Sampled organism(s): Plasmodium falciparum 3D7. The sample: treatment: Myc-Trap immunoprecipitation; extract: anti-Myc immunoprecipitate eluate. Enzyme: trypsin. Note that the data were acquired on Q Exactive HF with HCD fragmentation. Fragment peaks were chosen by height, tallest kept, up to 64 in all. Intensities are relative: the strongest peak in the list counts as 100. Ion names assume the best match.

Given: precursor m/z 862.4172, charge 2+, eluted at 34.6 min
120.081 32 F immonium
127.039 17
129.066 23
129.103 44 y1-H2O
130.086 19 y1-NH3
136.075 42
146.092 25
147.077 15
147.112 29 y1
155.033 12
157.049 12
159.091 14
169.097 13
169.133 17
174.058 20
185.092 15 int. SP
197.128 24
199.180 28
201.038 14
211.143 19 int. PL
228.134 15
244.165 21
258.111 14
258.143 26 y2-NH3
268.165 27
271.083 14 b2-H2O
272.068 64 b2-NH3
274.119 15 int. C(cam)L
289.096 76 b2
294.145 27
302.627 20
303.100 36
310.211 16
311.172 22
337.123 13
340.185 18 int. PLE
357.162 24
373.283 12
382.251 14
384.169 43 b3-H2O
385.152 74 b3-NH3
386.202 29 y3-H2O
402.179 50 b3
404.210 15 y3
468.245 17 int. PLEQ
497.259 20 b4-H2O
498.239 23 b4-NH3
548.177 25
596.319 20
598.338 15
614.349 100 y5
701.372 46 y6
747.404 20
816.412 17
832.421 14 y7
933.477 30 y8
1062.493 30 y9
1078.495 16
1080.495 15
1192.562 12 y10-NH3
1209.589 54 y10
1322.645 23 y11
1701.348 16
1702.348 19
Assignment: QC(cam)LIFETMSPLEQK
ID confidence: 90%
Could also be: none found
Formula: C75H122N18O24S2
Calculated monoisotopic mass: 1722.8321 Da
Precursor mass error: -7.1 ppm
Intensity explained: 58%
From protein: DNA helicase (PF3D7_1211700, Q8I5T4)
Residues: 683-696
Species: Plasmodium falciparum
Measured neutral mass: 1722.820 Da